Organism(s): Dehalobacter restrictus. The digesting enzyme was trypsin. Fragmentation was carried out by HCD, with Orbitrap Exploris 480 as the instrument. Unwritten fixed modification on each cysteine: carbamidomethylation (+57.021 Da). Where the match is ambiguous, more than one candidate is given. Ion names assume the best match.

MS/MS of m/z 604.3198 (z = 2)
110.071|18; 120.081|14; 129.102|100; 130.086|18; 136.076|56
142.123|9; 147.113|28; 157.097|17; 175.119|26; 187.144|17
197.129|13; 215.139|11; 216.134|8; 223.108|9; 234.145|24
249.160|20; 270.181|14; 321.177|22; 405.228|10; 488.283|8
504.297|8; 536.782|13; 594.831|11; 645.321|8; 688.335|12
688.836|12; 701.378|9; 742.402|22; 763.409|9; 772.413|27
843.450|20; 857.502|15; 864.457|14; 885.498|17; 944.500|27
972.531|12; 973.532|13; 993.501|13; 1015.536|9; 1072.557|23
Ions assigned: y1 at 147.113, y4 at 488.283, y6 at 763.409, y7 at 864.457, y8 at 993.501, b2 at 215.139, y1-H2O at 129.102, y1-NH3 at 130.086, b2-H2O at 197.129, a2 at 187.144, Imm-F at 120.081
Match: LTETFQNLNK [0.99]
Mods: none
Formula: C53H86N14O18
Theoretical neutral mass: 1206.6245 Da
Error: +0.5 ppm
Share of listed intensity explained: 33%
Cleavages seen: 5 of 9
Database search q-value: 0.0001
Protein's organism: Dehalobacter restrictus
Observed mass: 1206.625 Da
Stretches of unproven order: L1-T2, F5-Q6, N7-N9
Likely interfering peptide: GVIYSSEGATTHTVVMR, 3+, precursor 603.31. Ions: b2 at 157.097, y1 at 175.119, b3 at 270.181, y3 at 405.228, y4 at 504.297, y6 at 742.402, y7 at 843.450, y8 at 944.500, y9 at 1015.536, y10 at 1072.557